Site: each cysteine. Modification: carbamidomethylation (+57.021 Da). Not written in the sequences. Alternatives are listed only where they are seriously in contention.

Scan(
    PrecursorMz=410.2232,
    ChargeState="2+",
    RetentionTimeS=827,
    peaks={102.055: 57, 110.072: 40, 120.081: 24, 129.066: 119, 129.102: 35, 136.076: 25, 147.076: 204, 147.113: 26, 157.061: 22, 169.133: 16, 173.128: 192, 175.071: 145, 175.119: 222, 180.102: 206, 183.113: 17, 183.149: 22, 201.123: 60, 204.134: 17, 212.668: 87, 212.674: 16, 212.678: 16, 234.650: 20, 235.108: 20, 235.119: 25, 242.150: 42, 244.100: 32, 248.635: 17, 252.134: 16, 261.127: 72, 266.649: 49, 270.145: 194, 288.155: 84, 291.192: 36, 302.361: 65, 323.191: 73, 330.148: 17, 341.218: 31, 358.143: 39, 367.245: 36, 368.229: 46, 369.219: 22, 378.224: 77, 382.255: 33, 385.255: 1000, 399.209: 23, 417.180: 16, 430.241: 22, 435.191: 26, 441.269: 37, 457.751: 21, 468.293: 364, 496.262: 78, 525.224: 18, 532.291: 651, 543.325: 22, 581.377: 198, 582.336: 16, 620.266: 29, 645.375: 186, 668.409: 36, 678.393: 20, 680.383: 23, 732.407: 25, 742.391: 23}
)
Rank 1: SSIM[Oxidation]PIR
Match confidence: high, 99%
Elemental formula: C34H62N10O11S; Precursor mass error: -0.2 ppm; Explained intensity: 74%; Measured neutral mass: 818.432 Da
Peak annotations:
m/z 385.255: y3
m/z 532.291: y4
m/z 468.293: y4-CH4SO
m/z 175.119: y1
m/z 147.076: a2
m/z 581.377: y5-CH4SO
m/z 270.145: b3-H2O
m/z 173.128: internal SI-CO
m/z 645.375: y5
m/z 175.071: b2
m/z 288.155: b3
m/z 378.224: precursor-CH4SO^2
m/z 323.191: y5^2
m/z 261.127: internal IM[Oxidation]
m/z 201.123: internal SI
m/z 266.649: y4^2
m/z 368.229: y3-NH3
m/z 367.245: y3-H2O
m/z 291.192: y5-CH4SO^2
m/z 668.409: y6-CH4SO
m/z 435.191: b4
m/z 732.407: y6
m/z 157.061: b2-H2O
m/z 234.650: y4-CH4SO^2
m/z 183.113: internal SI-H2O
m/z 417.180: b4-H2O

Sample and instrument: Organism(s): Legionella pneumophila. Enzymatic digestion was performed using trypsin. Instrument: Q Exactive (fragmentation by HCD).